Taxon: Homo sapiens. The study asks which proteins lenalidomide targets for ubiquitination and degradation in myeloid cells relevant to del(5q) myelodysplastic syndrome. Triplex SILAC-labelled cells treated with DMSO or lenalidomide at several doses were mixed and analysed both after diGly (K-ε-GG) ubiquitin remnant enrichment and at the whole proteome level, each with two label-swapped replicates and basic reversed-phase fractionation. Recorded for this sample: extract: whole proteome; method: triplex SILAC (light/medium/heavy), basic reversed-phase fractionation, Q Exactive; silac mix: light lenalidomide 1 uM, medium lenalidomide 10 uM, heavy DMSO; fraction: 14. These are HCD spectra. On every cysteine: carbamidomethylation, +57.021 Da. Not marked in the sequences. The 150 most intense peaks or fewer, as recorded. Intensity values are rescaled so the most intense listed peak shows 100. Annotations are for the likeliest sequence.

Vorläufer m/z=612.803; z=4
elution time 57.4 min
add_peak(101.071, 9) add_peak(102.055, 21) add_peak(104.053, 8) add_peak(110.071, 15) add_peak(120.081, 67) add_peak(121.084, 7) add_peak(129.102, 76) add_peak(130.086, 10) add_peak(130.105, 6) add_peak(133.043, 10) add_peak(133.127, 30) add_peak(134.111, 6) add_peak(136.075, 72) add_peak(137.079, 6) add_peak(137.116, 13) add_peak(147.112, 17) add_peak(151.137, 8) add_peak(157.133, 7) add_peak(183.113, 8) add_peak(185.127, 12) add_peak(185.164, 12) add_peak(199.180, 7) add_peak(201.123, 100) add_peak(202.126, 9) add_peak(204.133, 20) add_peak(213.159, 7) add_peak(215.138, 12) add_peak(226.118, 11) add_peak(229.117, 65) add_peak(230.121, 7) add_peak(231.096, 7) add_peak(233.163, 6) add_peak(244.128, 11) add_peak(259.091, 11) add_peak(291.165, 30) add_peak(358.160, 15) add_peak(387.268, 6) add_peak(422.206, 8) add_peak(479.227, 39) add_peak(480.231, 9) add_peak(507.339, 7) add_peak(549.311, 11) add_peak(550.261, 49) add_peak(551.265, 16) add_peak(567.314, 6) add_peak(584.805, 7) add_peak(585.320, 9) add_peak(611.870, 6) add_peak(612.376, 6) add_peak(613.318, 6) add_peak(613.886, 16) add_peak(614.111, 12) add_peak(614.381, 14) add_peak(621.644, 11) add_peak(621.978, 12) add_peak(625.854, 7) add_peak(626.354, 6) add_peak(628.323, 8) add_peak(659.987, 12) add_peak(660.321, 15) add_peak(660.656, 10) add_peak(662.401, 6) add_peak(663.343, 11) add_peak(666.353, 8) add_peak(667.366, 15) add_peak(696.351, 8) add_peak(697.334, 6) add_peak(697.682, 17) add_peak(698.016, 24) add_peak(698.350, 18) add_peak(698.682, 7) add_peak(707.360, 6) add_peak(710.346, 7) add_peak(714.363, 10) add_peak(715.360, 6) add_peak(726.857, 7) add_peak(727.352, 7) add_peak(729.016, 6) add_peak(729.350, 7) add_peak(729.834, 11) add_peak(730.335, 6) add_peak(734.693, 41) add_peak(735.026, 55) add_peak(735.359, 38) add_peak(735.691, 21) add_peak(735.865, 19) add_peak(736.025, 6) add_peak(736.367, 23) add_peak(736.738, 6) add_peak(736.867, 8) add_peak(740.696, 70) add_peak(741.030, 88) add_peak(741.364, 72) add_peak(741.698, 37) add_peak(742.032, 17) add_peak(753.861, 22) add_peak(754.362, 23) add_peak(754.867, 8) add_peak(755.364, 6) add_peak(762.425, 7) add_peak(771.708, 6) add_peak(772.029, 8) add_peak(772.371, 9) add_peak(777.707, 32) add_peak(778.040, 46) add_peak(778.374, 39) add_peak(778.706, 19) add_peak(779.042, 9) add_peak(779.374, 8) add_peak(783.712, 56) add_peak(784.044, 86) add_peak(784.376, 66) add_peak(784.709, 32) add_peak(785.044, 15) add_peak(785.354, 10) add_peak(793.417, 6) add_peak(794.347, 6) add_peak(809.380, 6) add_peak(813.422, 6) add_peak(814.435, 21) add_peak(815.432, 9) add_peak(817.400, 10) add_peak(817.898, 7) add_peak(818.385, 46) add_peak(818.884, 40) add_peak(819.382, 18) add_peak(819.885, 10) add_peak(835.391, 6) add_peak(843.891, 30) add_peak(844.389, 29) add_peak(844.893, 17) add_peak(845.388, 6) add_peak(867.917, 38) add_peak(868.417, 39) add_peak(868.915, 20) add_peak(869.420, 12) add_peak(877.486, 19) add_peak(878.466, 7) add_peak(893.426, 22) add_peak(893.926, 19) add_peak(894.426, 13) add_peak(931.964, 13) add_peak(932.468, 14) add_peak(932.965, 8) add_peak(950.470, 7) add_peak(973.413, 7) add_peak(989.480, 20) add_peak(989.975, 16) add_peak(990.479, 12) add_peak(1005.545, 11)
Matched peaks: immonium Q (101.071) | immonium E (102.055) | immonium M (104.053) | y1-H2O (129.102) | y1-NH3 (130.086) | y1-H2O 13C (130.105) | y1 (147.112) | internal-LA-CO (157.133) | internal-LA (185.127) | internal-VL-CO (185.164) | a2 (201.123) | a2 13C (202.126) | y2 (204.133) | internal-VL (213.159) | b2 (229.117) | b2 13C (230.121) | internal-EE-CO (231.096) | internal-DK (244.128) | internal-EE (259.091) | y3 (291.165) | b3 (358.160) | y4 (422.206) | y5 (479.227) | y5 13C (480.231) | y6 (550.261) | y6 13C (551.265) | y17^3 (621.644) | y17^3 13C (621.978) | y18^3 (659.987) | y18^3 13C (660.321) | y18^3 13C2 (660.656) | y7 (663.343) | b6-H2O (696.351) | b6-NH3 (697.334) | y19^3 (697.682) | y19^3 13C (698.016) | y19^3 13C2 (698.350) | y19^3 13C3 (698.682) | y13^2 (710.346) | b6 (714.363) | b6 13C (715.360) | y20^3 (740.696) | y20^3 13C (741.030) | y20^3 13C2 (741.364) | y20^3 13C3 (741.698) | y14^2 (753.861) | y14^2 13C (754.362) | y14^2 13C2 (754.867) | y14^2 13C3 (755.364) | y21^3 (783.712) | y21^3 13C (784.044) | y21^3 13C2 (784.376) | y21^3 13C3 (784.709) | y15-H2O^2 (809.380) | y15^2 (818.385) | y15^2 13C (818.884) | y15^2 13C2 (819.382) | y15^2 13C3 (819.885) | b14^2 (843.891) | b14^2 13C (844.389) | b14^2 13C2 (844.893) | b14^2 13C3 (845.388) | y16^2 (867.917) | y16^2 13C (868.417) | y16^2 13C2 (868.915) | y16^2 13C3 (869.420) | b15^2 (893.426) | b15^2 13C (893.926) | b15^2 13C2 (894.426) | y17^2 (931.964) | y17^2 13C (932.468) | y17^2 13C2 (932.965) | y18^2 (989.480) | y18^2 13C (989.975) | y18^2 13C2 (990.479)
First choice: VEELDKVESQEREDVLAGMSGK, very strong, 99%
Formula: C101H170N28O40S
Protein's organism: Homo sapiens
Measured neutral mass: 2447.183 Da
Residues the ladder does not order: Q10-D14